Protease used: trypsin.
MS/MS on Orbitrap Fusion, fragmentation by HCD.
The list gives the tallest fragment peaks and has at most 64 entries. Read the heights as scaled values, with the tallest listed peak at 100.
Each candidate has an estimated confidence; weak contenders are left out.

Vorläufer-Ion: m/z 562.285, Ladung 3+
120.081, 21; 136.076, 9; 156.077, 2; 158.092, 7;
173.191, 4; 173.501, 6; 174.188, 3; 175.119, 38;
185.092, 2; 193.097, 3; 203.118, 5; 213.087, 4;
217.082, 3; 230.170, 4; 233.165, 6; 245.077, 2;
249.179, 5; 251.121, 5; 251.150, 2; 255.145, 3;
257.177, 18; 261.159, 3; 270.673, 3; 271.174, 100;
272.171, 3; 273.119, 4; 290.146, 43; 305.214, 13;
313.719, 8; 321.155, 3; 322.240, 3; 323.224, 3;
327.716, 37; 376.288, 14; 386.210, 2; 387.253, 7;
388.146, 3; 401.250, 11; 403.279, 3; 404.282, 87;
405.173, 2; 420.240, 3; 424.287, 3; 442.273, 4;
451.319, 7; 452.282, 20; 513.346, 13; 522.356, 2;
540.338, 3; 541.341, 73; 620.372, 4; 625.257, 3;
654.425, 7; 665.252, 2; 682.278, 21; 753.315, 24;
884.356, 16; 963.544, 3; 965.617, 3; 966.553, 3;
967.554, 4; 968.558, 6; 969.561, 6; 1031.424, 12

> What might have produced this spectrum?
[+304.2071]-VHLFMAGGYDDR
Confidence: 0.99
Other contenders: -

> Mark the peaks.
F immonium = 120.081, Y immonium = 136.076, y1-NH3 = 158.092, y1 = 175.119, int. LF-CO = 233.165, int. HL = 251.150, int. LF = 261.159, b2^2+ = 271.174, y2-NH3 = 273.119, y2 = 290.146, whole tag = 305.214, b3^2+ = 327.716, a1 = 376.288, y3-NH3 = 388.146, b4^2+ = 401.250, b1 = 404.282, y3 = 405.173, a2 = 513.346, b2 = 541.341, y5 = 625.257, b3 = 654.425, y6-NH3 = 665.252, y6 = 682.278, y7 = 753.315, y8 = 884.356, y9 = 1031.424